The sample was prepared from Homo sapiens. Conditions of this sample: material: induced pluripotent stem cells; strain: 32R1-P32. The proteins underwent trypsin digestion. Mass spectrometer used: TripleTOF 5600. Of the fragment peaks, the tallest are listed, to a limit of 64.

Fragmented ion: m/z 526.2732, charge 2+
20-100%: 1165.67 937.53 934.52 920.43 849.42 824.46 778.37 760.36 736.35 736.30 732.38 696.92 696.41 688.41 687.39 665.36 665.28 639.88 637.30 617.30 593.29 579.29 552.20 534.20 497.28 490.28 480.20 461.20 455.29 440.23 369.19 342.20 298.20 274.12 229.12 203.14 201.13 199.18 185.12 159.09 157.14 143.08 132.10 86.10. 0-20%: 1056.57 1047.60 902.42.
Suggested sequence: IDYSWIAAL 0.98
Mods: none; Molecular formula: C51H74N10O14; Calculated mass: 1050.5386 Da; Error: -6.4 ppm; Cleavages seen: 5 of 8; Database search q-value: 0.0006; Protein: WD repeat-containing protein 75 (WDR75, Q8IWA0); Neutral mass: 1050.532 Da
Assignments: 132.10: y1 +L; 203.14: y2 +A; 229.12: b2 +ID; 665.28: b5 +YSW; 778.37: b6 +I; 849.42: b7 +A; 920.43: b8 +A; 461.20: b4-H2O; 760.36: b6-H2O; 902.42: b8-H2O; 637.30: a5; 86.10: Imm-L/I; 159.09: Imm-W